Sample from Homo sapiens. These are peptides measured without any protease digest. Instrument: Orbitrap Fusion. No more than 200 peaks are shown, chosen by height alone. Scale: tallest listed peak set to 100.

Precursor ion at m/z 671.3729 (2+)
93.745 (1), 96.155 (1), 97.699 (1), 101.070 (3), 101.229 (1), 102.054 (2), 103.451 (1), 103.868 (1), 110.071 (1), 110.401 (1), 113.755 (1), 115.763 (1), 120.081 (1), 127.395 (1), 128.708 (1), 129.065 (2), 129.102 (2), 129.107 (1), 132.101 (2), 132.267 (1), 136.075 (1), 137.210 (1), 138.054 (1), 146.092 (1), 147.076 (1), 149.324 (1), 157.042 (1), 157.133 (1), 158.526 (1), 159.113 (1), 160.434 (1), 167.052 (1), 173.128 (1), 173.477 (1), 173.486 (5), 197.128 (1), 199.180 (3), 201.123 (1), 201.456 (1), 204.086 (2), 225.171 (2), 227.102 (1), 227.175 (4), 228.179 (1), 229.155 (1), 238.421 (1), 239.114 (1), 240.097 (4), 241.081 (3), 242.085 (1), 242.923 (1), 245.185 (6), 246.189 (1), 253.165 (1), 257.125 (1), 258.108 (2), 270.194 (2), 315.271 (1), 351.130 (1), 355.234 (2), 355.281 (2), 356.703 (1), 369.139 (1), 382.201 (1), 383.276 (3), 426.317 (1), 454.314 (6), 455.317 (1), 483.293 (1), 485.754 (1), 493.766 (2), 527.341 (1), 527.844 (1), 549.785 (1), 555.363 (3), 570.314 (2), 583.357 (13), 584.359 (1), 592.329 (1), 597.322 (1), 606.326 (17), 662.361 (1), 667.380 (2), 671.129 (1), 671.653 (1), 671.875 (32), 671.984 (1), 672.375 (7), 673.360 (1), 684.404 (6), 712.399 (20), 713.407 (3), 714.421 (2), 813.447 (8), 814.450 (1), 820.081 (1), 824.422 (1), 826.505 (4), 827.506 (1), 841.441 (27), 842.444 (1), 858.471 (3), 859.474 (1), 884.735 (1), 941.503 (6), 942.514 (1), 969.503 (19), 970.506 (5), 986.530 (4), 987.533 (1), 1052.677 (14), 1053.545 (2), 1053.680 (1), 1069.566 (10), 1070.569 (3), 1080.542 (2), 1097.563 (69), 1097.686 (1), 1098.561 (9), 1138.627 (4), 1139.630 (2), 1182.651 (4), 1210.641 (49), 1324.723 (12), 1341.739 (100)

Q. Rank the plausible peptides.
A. RLLAEEEQQLL (0.99)

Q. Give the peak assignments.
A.
132.101	y1
245.185	y2
270.194	b2
383.276	b3
454.314	b4
583.357	b5
712.399	b6
356.703	b6(2+)
841.441	b7
969.503	b8
1097.563	b9
1210.641	b10
227.175	y2-18
355.234	y3-18
483.293	y4-18
253.165	b2-17
824.422	b7-17
1080.542	b9-17
355.281	a3
426.317	a4
555.363	a5
684.404	a6
813.447	a7
941.503	a8
1069.566	a9
1182.651	a10
662.361	precursor-18(2+)
1341.739	precursor
240.097	internal EQ-18
257.125	internal QQ
258.108	internal EQ
101.070	immonium Q
102.054	immonium E
228.179	y2-18 13C
246.189	y2 13C
455.317	b4 13C
584.359	b5 13C
713.407	b6 13C
814.450	a7 13C
842.444	b7 13C
942.514	a8 13C
970.506	b8 13C
1070.569	a9 13C
1098.561	b9 13C